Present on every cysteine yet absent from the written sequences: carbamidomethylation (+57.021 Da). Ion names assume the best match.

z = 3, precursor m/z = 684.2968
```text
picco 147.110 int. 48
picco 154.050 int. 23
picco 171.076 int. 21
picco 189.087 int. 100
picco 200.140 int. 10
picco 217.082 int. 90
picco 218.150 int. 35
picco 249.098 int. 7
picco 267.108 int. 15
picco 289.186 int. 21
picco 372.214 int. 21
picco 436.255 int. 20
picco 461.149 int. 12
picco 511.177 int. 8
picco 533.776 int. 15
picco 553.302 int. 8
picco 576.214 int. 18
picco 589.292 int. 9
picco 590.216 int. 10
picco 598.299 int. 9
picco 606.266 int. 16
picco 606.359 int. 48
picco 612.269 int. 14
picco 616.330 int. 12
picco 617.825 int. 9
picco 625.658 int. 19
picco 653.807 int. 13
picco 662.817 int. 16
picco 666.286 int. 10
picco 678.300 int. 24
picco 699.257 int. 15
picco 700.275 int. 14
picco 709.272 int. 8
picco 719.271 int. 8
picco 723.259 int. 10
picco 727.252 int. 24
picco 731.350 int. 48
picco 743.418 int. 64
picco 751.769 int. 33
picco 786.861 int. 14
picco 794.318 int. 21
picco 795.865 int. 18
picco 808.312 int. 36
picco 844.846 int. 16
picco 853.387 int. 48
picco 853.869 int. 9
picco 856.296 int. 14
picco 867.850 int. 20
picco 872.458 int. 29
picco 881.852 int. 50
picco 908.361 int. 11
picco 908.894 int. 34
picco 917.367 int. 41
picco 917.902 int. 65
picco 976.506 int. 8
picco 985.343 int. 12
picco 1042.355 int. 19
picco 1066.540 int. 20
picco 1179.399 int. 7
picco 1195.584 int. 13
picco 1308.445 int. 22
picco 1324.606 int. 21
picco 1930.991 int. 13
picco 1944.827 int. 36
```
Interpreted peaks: {"y1": 147.110, "a2": 189.087, "y2-H2O": 200.140, "b2": 217.082, "y2": 218.150, "internal-EH-H2O": 249.098, "internal-EH": 267.108, "y3": 289.186, "y7^2": 372.214, "y4": 436.255, "b4": 461.149, "internal-EDEH": 511.177, "y10^2": 533.776, "y11-H2O^2": 589.292, "b10^2": 590.216, "y11^2": 598.299, "y6": 606.359, "y16^3": 612.269, "y12-H2O^2": 653.807, "y12^2": 662.817, "p-H2O^3": 678.300, "a6": 699.257, "b12^2": 723.259, "b6": 727.252, "y13^2": 731.350, "y7": 743.418, "b13^2": 751.769, "y14-H2O^2": 786.861, "y14^2": 795.865, "b14^2": 808.312, "y15^2": 853.387, "b7": 856.296, "y8": 872.458, "b15^2": 881.852, "b16-H2O^2": 908.361, "y16-H2O^2": 908.894, "b16^2": 917.367, "y16^2": 917.902, "b8": 985.343, "b9": 1042.355, "y10": 1066.540, "b10": 1179.399, "y11": 1195.584, "b11": 1308.445, "y12": 1324.606}
Assignment: SEEDEHEEGHEHGLFAAK (confidence 99%)
Modified residues: none
Elemental formula: C86H123N25O34
Monoisotopic mass: 2049.8664 Da
Precursor error: +1.0 ppm
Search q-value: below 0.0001
From protein: Protein YAE1 (SMACR_00500, A0A8S8ZZH4)
Location: 325-342
Measured neutral mass: 2049.869 Da
Residues the ladder does not order: S1-E2

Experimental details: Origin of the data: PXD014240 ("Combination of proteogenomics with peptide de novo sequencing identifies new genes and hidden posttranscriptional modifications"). The material is from Sordaria macrospora. Experimental condition: strain: R19027 (wild type); genotype: wild type; genome: PRJNA391581; material: mycelium; time: 7 days; medium: BMM liquid medium; method: trypsin digestion, pH 8. The peptides result from digestion with trypsin.